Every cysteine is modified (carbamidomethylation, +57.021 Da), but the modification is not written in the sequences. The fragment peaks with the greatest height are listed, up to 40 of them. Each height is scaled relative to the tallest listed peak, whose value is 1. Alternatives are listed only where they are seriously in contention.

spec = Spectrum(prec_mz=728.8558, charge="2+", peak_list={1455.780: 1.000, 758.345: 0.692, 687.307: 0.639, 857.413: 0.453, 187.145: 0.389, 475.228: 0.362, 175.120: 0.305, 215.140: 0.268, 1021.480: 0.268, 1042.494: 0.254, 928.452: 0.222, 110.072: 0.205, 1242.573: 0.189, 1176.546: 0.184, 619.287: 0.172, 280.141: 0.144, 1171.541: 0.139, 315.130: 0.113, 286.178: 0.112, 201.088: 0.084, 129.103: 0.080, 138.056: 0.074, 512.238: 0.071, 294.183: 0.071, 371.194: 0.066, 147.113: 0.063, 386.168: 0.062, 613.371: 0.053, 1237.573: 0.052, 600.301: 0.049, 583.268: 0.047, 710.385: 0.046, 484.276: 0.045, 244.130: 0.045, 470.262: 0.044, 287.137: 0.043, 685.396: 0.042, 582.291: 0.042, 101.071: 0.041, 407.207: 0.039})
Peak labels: 101.071 immonium Q; 175.120 y1; 187.145 a2; 201.088 int(AE); 215.140 b2; 286.178 b3; 315.130 int(AEN); 386.168 int(AENA); 475.228 y4; 512.238 b5-NH3; 582.291 b6-H2O; 600.301 b6; 687.307 y6; 758.345 y7; 857.413 y8; 928.452 y9; 1042.494 y10; 1171.541 y11; 1242.573 y12
Best match: TLAENAVAPDGQDR - 0.99
Chemical formula: C59H97N19O24 | Monoisotopic mass: 1455.6954 Da | Precursor mass error: +1.1 ppm | Cleavages seen: 9 of 13 | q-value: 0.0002 | Source protein: 2-methylcitrate dehydratase (prpD, A0ABY3YSM0) | Position in protein: 449-462 | Organism: Streptomyces rimosus | Stretches of unproven order: T1-L2, P9-D10, G11-D13

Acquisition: Sample source (organism): Streptomyces rimosus subsp. rimosus. Sample conditions: material: cells. The proteins were cleaved with trypsin. The experiment used Q Exactive HF as its mass spectrometer. Note that fragments of known charge are reported as if singly charged.